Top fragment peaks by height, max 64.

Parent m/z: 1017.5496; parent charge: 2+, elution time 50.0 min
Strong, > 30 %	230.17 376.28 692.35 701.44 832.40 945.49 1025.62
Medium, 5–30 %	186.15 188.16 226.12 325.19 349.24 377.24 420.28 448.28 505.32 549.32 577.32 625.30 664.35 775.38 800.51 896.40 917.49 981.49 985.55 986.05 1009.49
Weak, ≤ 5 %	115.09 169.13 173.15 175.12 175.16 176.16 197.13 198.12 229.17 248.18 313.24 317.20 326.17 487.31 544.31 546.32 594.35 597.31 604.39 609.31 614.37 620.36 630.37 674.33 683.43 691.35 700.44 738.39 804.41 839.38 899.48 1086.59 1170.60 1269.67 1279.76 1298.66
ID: [TMT6plex]-FAEDM[Oxidation]GIPQVPVEK[TMT6plex]
Match confidence: 99%
Runners-up: none found
Modifications: a TMT 6/10/11-plex tag on the N-terminus, oxidation on M5 and a TMT 6/10/11-plex tag on K14 | Chemical formula: C86[13C]8H150N18[15N]2O27S | Explained intensity: 85% | Taxon: Mus musculus | Measured neutral mass: 2033.085 Da
Fragment matches: 701.44 is y4 | 230.17 is tag ion | 692.35 is b4 | 832.40 is b6-CH4SO | 376.28 is y1 | 1025.62 is y7 | 945.49 is b7-CH4SO | 377.24 is b1 | 505.32 is y2 | 226.12 is internal-PQ | 349.24 is a1 | 448.28 is b2 | 577.32 is b3 | 800.51 is y5 | 896.40 is b6 | 325.19 is internal-PQV | 986.05 is precursor-CH4SO 2+ iso1 | 1009.49 is b7 | 775.38 is b5-CH4SO | 549.32 is a3 | 664.35 is a4 | 981.49 is a7 | 420.28 is a2 | 985.55 is precursor-CH4SO 2+ | 1170.60 is b9-CH4SO | 487.31 is y2-H2O | 839.38 is b5 | 169.13 is internal-VP-CO | 326.17 is internal-PVE | 604.39 is y3 | 683.43 is y4-H2O | 197.13 is internal-VP | 198.12 is internal-PQ-CO | 1269.67 is b10-CH4SO | 674.33 is b4-H2O

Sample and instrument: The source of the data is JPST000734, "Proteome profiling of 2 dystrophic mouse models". Organism(s): Mus musculus. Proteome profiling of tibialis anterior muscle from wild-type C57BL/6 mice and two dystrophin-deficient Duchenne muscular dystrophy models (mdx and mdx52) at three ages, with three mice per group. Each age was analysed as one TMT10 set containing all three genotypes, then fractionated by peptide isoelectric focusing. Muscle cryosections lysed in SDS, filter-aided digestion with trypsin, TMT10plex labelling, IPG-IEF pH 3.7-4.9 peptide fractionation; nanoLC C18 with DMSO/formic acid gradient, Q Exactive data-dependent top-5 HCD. Sample details: strain: C57BL/6 background; material: tibialis anterior muscle; health: mixed: healthy and Duchenne muscular dystrophy models; multiplexed genotypes: wild type, mdx, mdx52 (3 mice each); fraction: IEF fraction 25. Proteins were subjected to digestion with trypsin. Recorded with HCD fragmentation (instrument: Q Exactive).